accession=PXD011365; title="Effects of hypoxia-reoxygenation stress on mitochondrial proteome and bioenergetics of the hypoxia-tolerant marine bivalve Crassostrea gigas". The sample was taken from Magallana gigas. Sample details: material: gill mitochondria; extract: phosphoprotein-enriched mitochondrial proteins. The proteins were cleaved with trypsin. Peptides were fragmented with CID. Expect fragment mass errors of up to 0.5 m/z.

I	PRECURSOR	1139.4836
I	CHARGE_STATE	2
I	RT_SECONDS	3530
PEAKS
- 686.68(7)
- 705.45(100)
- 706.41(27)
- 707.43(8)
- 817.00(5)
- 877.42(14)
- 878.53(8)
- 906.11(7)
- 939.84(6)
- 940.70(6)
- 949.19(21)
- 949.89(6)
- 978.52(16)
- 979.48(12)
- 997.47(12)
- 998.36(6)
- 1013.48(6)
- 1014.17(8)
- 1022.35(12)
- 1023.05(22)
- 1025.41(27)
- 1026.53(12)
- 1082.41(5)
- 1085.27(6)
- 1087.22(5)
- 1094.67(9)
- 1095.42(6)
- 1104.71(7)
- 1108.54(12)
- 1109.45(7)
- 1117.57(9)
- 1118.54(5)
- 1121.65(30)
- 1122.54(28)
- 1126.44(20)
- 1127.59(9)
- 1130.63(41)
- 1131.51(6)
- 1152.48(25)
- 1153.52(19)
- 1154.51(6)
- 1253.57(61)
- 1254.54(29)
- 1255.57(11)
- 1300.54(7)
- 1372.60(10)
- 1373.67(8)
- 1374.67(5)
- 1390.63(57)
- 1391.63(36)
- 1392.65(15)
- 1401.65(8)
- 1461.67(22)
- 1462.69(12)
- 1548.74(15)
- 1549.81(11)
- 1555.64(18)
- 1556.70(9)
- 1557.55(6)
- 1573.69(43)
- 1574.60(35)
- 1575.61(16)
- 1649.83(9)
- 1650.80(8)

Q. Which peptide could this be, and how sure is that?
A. AYFSC(cam)TSAHTC(pam)TGDGTAMVAR
How sure: 0.90
Alternatives: none found

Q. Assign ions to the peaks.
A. 705.45: y7, 706.41: y7+i, 877.42: y9, 878.53: y9+i, 949.19: y18^2, 978.52: y10, 979.48: y10+i, 997.47: a9, 1013.48: y19-18^2, 1022.35: y19^2, 1025.41: b9, 1026.53: b9+i, 1108.54: b10-18, 1126.44: b10, 1127.59: b10+i, 1130.63: prec-18^2, 1152.48: y11, 1153.52: y11+i, 1253.57: y12, 1254.54: y12+i, 1300.54: b11, 1372.60: y13-18, 1390.63: y13, 1391.63: y13+i, 1401.65: b12, 1461.67: y14, 1462.69: y14+i, 1548.74: y15, 1549.81: y15+i, 1555.64: b14-18, 1556.70: b14-18+i, 1573.69: b14, 1574.60: b14+i, 1649.83: y16, 1650.80: y16+i

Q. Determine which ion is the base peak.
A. The peak at m/z 705.45 is assigned to y7, which represents the last 7 residues (GTAMVAR), charge 1+.